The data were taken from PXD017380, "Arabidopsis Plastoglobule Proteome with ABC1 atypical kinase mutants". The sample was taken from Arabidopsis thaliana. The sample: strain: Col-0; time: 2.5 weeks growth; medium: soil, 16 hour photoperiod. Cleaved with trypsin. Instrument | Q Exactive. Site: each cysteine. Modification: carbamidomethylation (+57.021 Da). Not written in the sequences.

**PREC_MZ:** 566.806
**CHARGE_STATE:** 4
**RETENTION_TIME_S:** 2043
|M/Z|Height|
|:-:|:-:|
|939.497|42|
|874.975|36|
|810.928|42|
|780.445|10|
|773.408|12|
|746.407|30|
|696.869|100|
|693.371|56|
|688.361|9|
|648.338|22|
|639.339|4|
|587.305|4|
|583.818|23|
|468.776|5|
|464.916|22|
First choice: SVSIEKEVPETERPFTFLR (0.99)
Chemical formula: C102H162N26O32
Calculated monoisotopic mass: 2263.1848 Da
Matched intensity: 99%
Bonds covered: 10 of 18
Measured neutral mass: 2263.195 Da
Fragment annotation:
| m/z | ion |
|---|---|
| 464.916 | y11^3 |
| 468.776 | y7^2 |
| 583.818 | y9^2 |
| 639.339 | y10-H2O^2 |
| 648.338 | y10^2 |
| 688.361 | y11-NH3^2 |
| 693.371 | y17^3 |
| 696.869 | y11^2 |
| 746.407 | y12^2 |
| 773.408 | b7 |
| 780.445 | y6 |
| 810.928 | y13^2 |
| 874.975 | y14^2 |
| 939.497 | y15^2 |